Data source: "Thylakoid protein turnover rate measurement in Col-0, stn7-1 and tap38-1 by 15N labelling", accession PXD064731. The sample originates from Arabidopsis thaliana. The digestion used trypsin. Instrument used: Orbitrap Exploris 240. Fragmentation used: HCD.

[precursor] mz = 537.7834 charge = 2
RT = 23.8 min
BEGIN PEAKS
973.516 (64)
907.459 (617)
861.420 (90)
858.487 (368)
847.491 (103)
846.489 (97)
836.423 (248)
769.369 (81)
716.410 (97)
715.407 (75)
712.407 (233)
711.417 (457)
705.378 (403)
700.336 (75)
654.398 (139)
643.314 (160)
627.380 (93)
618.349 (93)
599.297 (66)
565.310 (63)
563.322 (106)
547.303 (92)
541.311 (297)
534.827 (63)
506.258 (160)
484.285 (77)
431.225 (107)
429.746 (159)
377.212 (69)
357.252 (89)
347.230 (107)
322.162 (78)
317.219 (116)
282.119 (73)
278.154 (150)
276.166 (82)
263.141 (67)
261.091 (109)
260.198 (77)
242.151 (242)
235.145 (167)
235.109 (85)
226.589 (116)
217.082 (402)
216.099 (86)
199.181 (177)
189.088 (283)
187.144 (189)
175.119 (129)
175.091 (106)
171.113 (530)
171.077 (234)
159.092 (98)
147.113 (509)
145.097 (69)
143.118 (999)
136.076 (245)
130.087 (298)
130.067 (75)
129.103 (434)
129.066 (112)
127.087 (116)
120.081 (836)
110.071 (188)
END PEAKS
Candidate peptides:
1. TN[+0.9840]FGIGHSIK 99%
PTMs: deamidation on N2; Theoretical neutral mass: 1073.5506 Da; Share of listed intensity explained: 38%; Bonds covered: 9 of 9
Assigned peaks: imm(H) = 110.071, imm(F) = 120.081, y1-H2O = 129.103, y1-NH3 = 130.087, y1 = 147.113, a2 = 189.088, b2 = 217.082, y2 = 260.198, internal-GHS = 282.119, y3 = 347.230, y8^2 = 429.746, y4 = 484.285, y5 = 541.311, y6 = 654.398, y7 = 711.417, y8 = 858.487, y9 = 973.516